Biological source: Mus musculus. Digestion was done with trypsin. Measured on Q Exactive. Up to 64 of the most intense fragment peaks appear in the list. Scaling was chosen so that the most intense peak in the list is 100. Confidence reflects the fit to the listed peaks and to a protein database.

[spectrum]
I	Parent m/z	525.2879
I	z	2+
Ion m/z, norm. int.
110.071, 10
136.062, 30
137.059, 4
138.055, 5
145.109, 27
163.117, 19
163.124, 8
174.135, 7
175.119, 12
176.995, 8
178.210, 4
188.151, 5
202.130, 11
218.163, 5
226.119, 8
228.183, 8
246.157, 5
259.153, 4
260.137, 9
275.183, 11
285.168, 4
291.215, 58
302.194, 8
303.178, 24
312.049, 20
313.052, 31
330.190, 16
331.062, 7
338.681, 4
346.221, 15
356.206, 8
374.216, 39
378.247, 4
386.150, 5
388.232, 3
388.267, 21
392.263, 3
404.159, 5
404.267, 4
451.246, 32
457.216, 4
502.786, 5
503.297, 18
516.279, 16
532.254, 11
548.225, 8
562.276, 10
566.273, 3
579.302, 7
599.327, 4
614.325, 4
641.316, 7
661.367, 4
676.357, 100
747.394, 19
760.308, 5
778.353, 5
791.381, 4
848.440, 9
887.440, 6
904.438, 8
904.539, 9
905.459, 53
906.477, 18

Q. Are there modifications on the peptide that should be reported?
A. Yes, an iTRAQ 4-plex tag on the N-terminus, carbamidomethylation on C6 and an iTRAQ 4-plex tag on K7.

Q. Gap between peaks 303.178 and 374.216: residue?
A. Subtraction gives 71.038, which matches the residue mass of alanine (A) (71.037).

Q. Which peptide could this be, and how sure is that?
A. [iTRAQ4plex]-GTAPQC[Carbamidomethyl]K[iTRAQ4plex] (confidence 99%)

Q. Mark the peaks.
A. y4 at 676.357 | y1 at 291.215 | b3 at 374.216 | y2 at 451.246 | whole tag at 145.109 | b2 at 303.178 | y5 at 747.394 | parent-H2O^2+ at 516.279 | a3 at 346.221 | b1 at 202.130 | a2 at 275.183 | y3-NH3 at 562.276 | y6 at 848.440 | b3-H2O at 356.206 | internal PQ at 226.119 | a1 at 174.135 | y3 at 579.302 | internal PQC[Carbamidomethyl] at 386.150 | b5 at 599.327 | y4^2+ at 338.681 | b2-H2O at 285.168